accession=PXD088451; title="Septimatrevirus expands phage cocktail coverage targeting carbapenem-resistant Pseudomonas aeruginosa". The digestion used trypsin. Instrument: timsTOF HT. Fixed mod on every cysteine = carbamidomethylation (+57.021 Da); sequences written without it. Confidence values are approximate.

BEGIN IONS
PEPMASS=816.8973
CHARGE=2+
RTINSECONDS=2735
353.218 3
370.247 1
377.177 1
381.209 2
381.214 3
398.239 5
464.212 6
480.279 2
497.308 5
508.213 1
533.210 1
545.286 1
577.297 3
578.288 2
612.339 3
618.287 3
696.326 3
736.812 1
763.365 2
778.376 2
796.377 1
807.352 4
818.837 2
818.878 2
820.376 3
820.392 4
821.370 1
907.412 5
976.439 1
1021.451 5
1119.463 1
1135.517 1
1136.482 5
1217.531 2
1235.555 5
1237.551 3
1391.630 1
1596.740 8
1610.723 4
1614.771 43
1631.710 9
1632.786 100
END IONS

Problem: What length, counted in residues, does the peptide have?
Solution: 16 amino acid residues.

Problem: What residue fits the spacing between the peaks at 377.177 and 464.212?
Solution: That is a gap of 87.035, so it matches serine (S) (residue mass 87.032).

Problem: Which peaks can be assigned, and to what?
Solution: parent (1632.786), y4 (464.212), y12 (1235.555), y10 (1021.451), y9 (907.412), y11 (1136.482), b4 (398.239), b5 (497.308), y5 (577.297), y8 (820.376), b4-17 (381.214), b6 (612.339), y14^2 (696.326), y12^2 (618.287), b5-17 (480.279), y12-18 (1217.531), y7 (763.365), y14 (1391.630), y3 (377.177), b8-17 (796.377), y11-17 (1119.463), a4 (370.247)

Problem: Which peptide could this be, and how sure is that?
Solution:
  QLGVVDNSGGEISSDR (confidence 0.99)

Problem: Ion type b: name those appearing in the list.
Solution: b4, b5 and b6.

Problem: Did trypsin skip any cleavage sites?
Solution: No.

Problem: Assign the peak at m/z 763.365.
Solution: m/z: 763.365 | Ion: y7 | Description: the last 7 residues (GEISSDR), charge 1+

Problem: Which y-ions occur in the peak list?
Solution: y3, y4, y5, y7, y8, y9, y10, y11, y12 and y14.